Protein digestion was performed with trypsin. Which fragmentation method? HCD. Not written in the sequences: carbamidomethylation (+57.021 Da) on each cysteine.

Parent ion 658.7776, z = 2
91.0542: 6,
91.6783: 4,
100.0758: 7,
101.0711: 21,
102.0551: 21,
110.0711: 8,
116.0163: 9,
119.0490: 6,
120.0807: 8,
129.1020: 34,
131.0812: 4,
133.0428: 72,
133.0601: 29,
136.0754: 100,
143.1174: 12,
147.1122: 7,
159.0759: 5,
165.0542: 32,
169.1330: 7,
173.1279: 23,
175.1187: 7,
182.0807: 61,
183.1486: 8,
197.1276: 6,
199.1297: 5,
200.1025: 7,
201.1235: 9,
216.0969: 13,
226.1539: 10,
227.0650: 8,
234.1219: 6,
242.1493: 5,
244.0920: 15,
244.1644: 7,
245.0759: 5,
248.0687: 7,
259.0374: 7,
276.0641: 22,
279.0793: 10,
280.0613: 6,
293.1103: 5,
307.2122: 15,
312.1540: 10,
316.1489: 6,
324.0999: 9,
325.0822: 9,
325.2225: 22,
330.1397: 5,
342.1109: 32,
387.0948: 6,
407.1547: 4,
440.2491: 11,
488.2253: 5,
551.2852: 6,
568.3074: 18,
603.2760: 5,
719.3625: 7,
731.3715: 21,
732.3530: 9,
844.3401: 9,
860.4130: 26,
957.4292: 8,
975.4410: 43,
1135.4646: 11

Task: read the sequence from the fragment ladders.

At charge 2+, a precursor m/z of 658.7776 gives a neutral mass of 1315.541 Da.

b series (read from the N-terminus; start 1.007, a proton):
b2 226.1539: +225.1466 = possibly K + P
b3 325.2225: +99.0686 = V
b4 440.2491: +115.0266 = D
b5 568.3074: +128.0583 = Q
b6 731.3715: +163.0641 = Y
b7 860.4130: +129.0415 = E
b8 975.4410: +115.0280 = D
b9 1135.4646: +160.0236 = C(+57.02)
Spacing between the final b ion and MH+ minus water: 163.07 = Y

What the steps support is [225.1466]VDQYEDCY; they leave the rest open.

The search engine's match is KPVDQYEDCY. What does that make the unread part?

225.1466: KP, 225.148 by calculation
The whole peptide comes to 1315.539 Da, against 1315.541 measured.

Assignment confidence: high
Fragment assignments: imm. Y 136.0754, imm. C(cam) 133.0428, y1 182.0807, b8 975.4410, y2 342.1109, b7 860.4130, internal DC 276.0641, b3 325.2225, imm. Q 101.0711, b6 731.3715, imm. E 102.0551, b5 568.3074, b3-18 307.2122, internal DQ 244.0920, internal DQ-28 216.0969, b4 440.2491, b9 1135.4646, b2 226.1539, internal PVD 312.1540, y2-18 324.0999, b8-18 957.4292, internal ED-18 227.0650, internal DC-28 248.0687, internal PV-28 169.1330, b5-17 551.2852, internal PV 197.1276, internal ED 245.0759, b8(2+) 488.2253, internal PVDQY 603.2760, internal YE 293.1103, internal DQY 407.1547